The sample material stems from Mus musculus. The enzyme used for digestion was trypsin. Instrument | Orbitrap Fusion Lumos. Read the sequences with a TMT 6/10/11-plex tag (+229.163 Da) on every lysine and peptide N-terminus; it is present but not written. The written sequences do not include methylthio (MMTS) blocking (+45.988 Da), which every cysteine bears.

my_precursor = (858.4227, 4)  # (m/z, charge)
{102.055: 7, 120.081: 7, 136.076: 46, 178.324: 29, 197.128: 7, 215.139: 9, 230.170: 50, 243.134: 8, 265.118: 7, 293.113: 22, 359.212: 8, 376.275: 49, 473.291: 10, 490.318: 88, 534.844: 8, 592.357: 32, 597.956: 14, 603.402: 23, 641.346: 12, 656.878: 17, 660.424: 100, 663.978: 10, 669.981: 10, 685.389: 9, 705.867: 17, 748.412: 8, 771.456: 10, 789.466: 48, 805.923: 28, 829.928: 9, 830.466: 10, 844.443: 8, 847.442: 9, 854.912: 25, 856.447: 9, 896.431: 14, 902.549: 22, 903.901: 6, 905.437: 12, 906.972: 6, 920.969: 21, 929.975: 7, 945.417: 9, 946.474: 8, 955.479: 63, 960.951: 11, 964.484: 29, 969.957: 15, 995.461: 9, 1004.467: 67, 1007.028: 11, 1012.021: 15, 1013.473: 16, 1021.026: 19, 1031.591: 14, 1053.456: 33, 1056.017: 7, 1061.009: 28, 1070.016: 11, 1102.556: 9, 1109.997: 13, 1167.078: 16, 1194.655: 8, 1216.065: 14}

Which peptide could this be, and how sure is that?
EGKLS[Phospho]LDEGGS[Phospho]DTESLYEIEGLNK
Confidence in the match: probable, 85%

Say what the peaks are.
376.275  y1
490.318  y2
603.402  y3
660.424  y4
789.466  y5
902.549  y6
1031.591  y7
1194.655  y8
359.212  b1
641.346  b7++
705.867  b8++
903.901  b12++
473.291  y2-NH3
771.456  y5-H2O
534.844  b6-H3PO4++
592.357  b7-H3PO4++
656.878  b8-H3PO4++
685.389  b9-H3PO4++
854.912  b12-H3PO4++
905.437  b13-H3PO4++
945.417  b13-H2O++
969.957  b14-H3PO4++
1013.473  b15-H3PO4++
1053.456  b15-H2O++
1070.016  b16-H3PO4++
1109.997  b16-H2O++
1216.065  b18-H3PO4++
215.139  int EI-CO
243.134  int EI
265.118  int YE-CO
293.113  int YE
102.055  imm E
136.076  imm Y
230.170  cleaved tag

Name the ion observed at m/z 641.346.
m/z 641.346 corresponds to b7++, i.e. the first 7 residues (EGKLSLD), charge 2+.

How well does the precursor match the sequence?
The expected m/z is 858.4185, making the error +4.9 ppm.

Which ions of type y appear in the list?
y1, y2, y3, y4, y5, y6, y7 and y8.